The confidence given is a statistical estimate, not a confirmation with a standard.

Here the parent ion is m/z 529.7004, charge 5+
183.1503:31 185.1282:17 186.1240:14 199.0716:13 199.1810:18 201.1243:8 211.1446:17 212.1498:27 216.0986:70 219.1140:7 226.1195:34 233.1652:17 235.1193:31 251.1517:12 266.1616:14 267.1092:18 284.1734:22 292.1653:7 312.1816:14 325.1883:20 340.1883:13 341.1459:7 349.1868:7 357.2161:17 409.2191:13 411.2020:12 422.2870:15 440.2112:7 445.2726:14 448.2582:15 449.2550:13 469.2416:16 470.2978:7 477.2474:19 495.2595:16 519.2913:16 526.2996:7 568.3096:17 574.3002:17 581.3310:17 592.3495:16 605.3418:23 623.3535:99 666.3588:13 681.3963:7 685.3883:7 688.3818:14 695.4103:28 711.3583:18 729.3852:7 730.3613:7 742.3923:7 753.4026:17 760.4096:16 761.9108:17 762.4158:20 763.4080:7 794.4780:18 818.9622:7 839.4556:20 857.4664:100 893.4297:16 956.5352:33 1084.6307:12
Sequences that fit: {"SQLLKDPQVLFAGYKVPHPLEHK": "secure"}
Modified residues: none | Chemical formula: C124H194N32O32 | Theoretical neutral mass: 2643.4537 Da | Mass error: +4.5 ppm | Explained intensity: 68% | Cleavages seen: 11 of 22 | Residues the ladder does not order: S1-Q2, L3-D6, P7-L10, A12-Y14, L20-E21, H22-K23
Matched peaks: y2 (284.1734), y4 (526.2996), y5 (623.3535), y5(2+) (312.1816), y6 (760.4096), y7 (857.4664), y8 (956.5352), y9 (1084.6307), y12(2+) (688.3818), y13(2+) (761.9108), b2 (216.0986), b6 (685.3883), y2-18 (266.1616), y5-18 (605.3418), y7-18 (839.4556), y13-17(2+) (753.4026), b2-17 (199.0716), PL-28 internal (183.1503), PL internal (211.1446), FA internal (219.1140), PQ internal (226.1195), PH internal (235.1193), EH internal (267.1092), YK internal (292.1653), PQV internal (325.1883), PLE internal (340.1883), DPQ internal (341.1459), GYK internal (349.1868), LKD internal (357.2161), GYKV internal (448.2582), KDPQ internal (469.2416), LLKD internal (470.2978), HPLE internal (477.2474), PHPLE internal (574.3002), PHPLEH internal (711.3583), y13(2+) iso1 (762.4158)

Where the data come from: In terms of species, the sample is from Homo sapiens. Cell lysates digested; peptides fractionated (HLB fractions), phosphopeptides enriched by IMAC (fractions 1, 2-3) or TiO2 (elutions 1, 2); non-enriched peptides also analysed; LC-MS/MS on Q Exactive, duplicate injections. Experimental condition: material: cultured colon cancer cells; method: Q Exactive LC-MS/MS. Enzymatic digestion was performed using trypsin. Acquired with HCD fragmentation.